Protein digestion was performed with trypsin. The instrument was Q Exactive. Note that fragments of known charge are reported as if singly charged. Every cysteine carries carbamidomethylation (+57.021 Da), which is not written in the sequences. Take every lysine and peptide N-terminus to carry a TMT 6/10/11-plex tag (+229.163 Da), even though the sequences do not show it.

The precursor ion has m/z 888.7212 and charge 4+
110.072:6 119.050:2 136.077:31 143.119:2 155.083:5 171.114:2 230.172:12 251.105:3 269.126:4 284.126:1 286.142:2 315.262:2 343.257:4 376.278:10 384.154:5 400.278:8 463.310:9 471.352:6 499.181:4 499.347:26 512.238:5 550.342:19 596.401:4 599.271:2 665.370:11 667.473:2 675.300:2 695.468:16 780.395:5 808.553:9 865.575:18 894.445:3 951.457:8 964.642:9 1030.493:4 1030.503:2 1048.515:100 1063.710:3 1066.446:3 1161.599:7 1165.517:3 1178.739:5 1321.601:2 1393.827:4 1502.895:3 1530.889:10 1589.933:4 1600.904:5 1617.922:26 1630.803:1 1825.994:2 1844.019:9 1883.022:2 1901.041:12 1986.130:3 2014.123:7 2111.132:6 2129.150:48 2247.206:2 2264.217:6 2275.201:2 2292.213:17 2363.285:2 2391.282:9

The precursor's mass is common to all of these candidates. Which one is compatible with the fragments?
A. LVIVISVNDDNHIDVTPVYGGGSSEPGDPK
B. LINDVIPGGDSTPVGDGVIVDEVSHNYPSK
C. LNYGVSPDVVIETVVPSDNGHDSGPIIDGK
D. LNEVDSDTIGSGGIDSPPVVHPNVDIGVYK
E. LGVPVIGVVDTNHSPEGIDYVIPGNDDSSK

Option E, LGVPVIGVVDTNHSPEGIDYVIPGNDDSSK.

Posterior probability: 99%
Explained peaks: 110.07 imm(H); 136.08 imm(Y); 143.12 int. IG-28; 155.08 int. PG; 171.11 int. IG; 230.17 whole tag; 269.13 int. PGN; 284.13 int. PEG; 286.14 int. GID; 315.26 a1; 343.26 b1; 376.28 y1; 384.15 int. PGND; 400.28 b2; 463.31 y2; 471.35 a3; 499.18 int. PGNDD; 499.35 b3; 512.24 int. PEGID; 550.34 y3; 596.40 b4; 665.37 y4; 667.47 a5; 675.30 int. PEGIDY; 695.47 b5; 780.40 y5; 808.55 b6; 865.58 b7; 894.45 y6; 951.46 y7; 964.64 b8; 1030.50 y8-18; 1048.52 y8; 1063.71 b9; 1161.60 y9; 1178.74 b10; 1393.83 b12; 1502.90 a13; 1530.89 b13; 1589.93 a14; 1600.90 b14-17; 1617.92 b14; 1825.99 b16-18; 1844.02 b16; 1883.02 b17-18; 1901.04 b17; 1986.13 a18; 2014.12 b18; 2111.13 b19-18; 2129.15 b19; 2264.22 a20; 2275.20 b20-17; 2292.21 b20; 2363.29 a21; 2391.28 b21